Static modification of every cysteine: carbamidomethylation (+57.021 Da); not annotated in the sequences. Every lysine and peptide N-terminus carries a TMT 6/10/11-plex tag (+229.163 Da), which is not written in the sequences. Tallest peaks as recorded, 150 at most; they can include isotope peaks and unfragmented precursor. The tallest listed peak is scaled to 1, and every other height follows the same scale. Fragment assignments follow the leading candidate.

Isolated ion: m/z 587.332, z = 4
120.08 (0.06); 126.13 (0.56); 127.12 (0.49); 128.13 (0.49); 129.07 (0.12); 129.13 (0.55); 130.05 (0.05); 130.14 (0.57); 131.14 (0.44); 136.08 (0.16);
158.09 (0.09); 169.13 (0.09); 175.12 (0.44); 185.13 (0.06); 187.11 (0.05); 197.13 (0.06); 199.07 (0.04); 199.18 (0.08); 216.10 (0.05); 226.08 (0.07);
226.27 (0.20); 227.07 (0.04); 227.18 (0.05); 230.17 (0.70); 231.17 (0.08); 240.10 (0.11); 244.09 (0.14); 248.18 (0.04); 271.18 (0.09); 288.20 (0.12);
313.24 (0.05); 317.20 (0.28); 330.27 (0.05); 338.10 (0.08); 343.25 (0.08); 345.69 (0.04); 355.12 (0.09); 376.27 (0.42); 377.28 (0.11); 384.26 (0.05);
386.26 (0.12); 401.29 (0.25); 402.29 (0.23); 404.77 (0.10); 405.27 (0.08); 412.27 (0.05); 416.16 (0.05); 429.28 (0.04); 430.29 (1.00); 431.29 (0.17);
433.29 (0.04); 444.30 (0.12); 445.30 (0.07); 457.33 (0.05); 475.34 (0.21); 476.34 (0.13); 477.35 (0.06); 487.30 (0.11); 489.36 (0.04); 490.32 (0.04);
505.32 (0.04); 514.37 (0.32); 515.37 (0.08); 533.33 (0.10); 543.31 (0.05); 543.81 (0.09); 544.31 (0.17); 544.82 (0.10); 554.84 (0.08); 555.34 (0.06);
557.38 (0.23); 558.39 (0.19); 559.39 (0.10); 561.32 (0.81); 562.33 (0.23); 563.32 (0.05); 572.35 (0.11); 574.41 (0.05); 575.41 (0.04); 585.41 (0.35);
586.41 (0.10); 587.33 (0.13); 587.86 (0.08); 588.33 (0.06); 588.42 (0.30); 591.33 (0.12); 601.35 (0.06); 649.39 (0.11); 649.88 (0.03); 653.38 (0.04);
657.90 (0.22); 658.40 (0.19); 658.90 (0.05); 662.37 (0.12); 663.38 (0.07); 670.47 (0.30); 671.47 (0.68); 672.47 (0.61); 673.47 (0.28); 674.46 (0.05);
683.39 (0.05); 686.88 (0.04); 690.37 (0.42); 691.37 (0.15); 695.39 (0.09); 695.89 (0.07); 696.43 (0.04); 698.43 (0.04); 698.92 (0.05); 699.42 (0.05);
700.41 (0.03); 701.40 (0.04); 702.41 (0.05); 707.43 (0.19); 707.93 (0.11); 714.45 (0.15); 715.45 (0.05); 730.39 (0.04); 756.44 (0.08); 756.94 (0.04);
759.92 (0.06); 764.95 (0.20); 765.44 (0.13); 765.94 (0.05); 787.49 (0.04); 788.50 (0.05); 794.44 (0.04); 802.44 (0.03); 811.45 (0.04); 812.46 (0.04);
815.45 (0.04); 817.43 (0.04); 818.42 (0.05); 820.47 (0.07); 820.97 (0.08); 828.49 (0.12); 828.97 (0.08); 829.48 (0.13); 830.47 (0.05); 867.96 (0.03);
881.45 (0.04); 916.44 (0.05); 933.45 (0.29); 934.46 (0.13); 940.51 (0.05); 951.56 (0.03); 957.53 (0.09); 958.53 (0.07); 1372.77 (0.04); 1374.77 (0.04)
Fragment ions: y1 (175.12); y2 (288.20); y3 (401.29); y4 (514.37); y5 (585.41); y6 (714.45); y7 (828.49); y8 (957.53); y9++ (657.90); y11++ (764.95); y12++ (828.97); b1 (317.20); b2 (430.29); b3 (561.32); b4 (690.37); b5 (818.42); b6 (933.45); b8++ (695.39); b9++ (759.92); b11++ (881.45); y1-NH3 (158.09); y2-NH3 (271.18); y3-NH3 (384.26); y6-H2O (696.43); y8-NH3 (940.51); y9-NH3++ (649.39); y10-H2O++ (698.43); y10-NH3++ (698.92); y11-NH3++ (756.44); y12-NH3++ (820.47); b2-H2O (412.27); b3-H2O (543.31); b8-NH3++ (686.88); a3 (533.33); a4 (662.37); precursor++++ (587.33); int(AL) (185.13); int(LL-CO) (199.18); int(QD-CO) (216.10); int(LL) (227.18); int(QD) (244.09); int(VK) (457.33); int(KE) (487.30); int(KEN) (601.35); int(QDVK) (700.41); int(DVKE) (701.40); int(KENE) (730.39); intact tag (230.17); reporter (126.13); reporter (127.12); reporter (128.13); reporter (129.13); reporter (130.14); reporter (131.14); intact tag iso1 (231.17); b2 iso1 (431.29); y4 iso1 (515.37); b3 iso1 (562.33); y5 iso1 (586.41); y9++ iso1 (658.40); y9++ iso2 (658.90); b4 iso1 (691.37); b8++ iso1 (695.89); y10-NH3++ iso1 (699.42); y6 iso1 (715.45); y11-NH3++ iso1 (756.94); y11++ iso1 (765.44); y11++ iso2 (765.94); y12-NH3++ iso1 (820.97); y12++ iso1 (829.48); b6 iso1 (934.46); y8 iso1 (958.53)
Ranking:
1) SLMEQDVKENEALLLR [secure, 99%]
Calculated monoisotopic mass: 2345.3030 Da
Bond coverage: 15 of 15
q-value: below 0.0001
Residues the ladder does not order: none

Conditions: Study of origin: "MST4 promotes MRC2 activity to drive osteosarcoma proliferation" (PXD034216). Sample species: Homo sapiens. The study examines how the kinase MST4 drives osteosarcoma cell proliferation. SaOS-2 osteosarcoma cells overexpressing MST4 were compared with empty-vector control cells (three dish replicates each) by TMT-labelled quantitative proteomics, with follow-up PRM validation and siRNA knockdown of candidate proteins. The sample: strain: SaOS-2; material: osteosarcoma cells; tmt mix: MST4 overexpression and empty vector control, three replicates each. Enzymatic digestion was performed using trypsin. MS2 spectra: HCD, acquired on Orbitrap Fusion.